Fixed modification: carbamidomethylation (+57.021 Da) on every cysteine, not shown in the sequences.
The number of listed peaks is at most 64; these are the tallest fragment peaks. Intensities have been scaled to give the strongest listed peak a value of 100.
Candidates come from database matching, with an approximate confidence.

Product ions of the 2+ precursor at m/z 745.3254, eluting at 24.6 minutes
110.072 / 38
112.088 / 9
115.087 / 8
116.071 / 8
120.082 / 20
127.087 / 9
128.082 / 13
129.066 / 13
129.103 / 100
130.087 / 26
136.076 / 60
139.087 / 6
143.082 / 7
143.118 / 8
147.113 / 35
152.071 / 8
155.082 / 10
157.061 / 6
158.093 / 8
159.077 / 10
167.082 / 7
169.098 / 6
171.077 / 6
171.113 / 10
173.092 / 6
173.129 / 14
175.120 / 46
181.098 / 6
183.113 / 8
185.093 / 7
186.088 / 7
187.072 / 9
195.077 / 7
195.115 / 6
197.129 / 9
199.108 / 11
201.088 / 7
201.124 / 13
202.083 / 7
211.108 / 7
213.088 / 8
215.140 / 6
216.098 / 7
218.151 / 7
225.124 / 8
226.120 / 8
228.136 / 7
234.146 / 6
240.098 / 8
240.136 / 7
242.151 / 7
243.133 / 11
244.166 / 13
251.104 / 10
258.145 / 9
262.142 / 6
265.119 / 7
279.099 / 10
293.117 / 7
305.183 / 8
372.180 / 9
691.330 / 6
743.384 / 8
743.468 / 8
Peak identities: 147.113 -> y1+, 234.146 -> y2+, 305.183 -> y3+, 691.330 -> y7+, 279.099 -> b2+, 129.103 -> y1-H2O+, 130.087 -> y1-NH3+, 251.104 -> a2+, 136.076 -> immonium Y
Best hit: YDYEEVDAEAASK, 90%
Elemental formula: C64H92N14O27; Error: +7.1 ppm; Share of listed intensity explained: 33%; Cleavages seen: 5 of 12; Source protein: Phosphoglucomutase 1 (PGM1, H0VZZ5); Residues: 446-458; Residues whose order the peaks leave open: Y1-D2, Y3-V6, D7-A10

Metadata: The study covers Rattus norvegicus and Cavia porcellus. Digestion protease: trypsin. Acquired on Q Exactive with HCD.